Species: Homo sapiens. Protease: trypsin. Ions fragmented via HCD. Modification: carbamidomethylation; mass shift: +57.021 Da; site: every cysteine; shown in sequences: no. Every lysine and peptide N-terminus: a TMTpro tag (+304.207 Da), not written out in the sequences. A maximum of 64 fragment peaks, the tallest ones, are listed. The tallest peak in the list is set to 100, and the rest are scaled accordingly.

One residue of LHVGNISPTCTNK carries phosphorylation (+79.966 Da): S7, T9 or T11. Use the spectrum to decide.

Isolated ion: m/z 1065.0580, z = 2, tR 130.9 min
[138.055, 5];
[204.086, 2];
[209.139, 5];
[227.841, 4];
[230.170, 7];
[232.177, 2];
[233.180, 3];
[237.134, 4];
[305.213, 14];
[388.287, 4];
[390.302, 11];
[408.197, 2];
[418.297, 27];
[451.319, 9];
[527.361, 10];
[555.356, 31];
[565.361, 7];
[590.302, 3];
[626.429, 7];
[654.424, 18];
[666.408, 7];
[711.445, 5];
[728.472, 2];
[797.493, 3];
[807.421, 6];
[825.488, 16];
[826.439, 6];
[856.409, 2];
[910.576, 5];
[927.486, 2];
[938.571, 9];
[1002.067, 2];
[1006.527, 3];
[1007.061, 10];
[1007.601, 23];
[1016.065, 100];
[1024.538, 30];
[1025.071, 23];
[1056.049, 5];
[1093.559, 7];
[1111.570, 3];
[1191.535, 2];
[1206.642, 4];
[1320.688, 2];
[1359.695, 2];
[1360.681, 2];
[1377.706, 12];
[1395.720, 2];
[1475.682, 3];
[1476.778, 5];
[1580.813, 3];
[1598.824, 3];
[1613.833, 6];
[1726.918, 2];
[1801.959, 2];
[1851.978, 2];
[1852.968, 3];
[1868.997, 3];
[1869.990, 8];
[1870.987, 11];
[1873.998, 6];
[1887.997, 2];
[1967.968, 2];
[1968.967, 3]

The ion evidence from y5 at 927.486 and y6 at 1024.538 matches a modified S7 and not a modification on T9. Judged by y3 at 666.408, y4 at 826.439 and y6 at 1024.538, the fit is to S7 and not to T11. The site is S7, that is, LHVGNIS(ph)PTCTNK.

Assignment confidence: 99%
Ions assigned: 1016.065 is precursor-H3PO4 2+ | 555.356 is b2 | 1024.538 is y6 | 418.297 is b1 | 1007.601 is b7-H3PO4 | 654.424 is b3 | 825.488 is b5 | 305.213 is whole tag | 1377.706 is y10-H3PO4 | 390.302 is a1 | 527.361 is a2 | 451.319 is y1 | 938.571 is b6 | 565.361 is y2 | 666.408 is y3 | 1093.559 is y7-H3PO4 | 626.429 is a3 | 807.421 is y12-H3PO4 2+ | 826.439 is y4 | 1613.833 is y12-H3PO4 | 711.445 is b4 | 1056.049 is precursor-H2O 2+ | 910.576 is a6 | 1476.778 is y11-H3PO4 | 209.139 is HV-CO internal | 1206.642 is y8-H3PO4 | 237.134 is HV internal | 1580.813 is b12-H3PO4 | 1006.527 is y6-H2O | 797.493 is a5 | 1475.682 is y10 | 927.486 is y5 | 1320.688 is y9-H3PO4 | 408.197 is HVGN internal | 856.409 is y12 2+ | 1191.535 is y7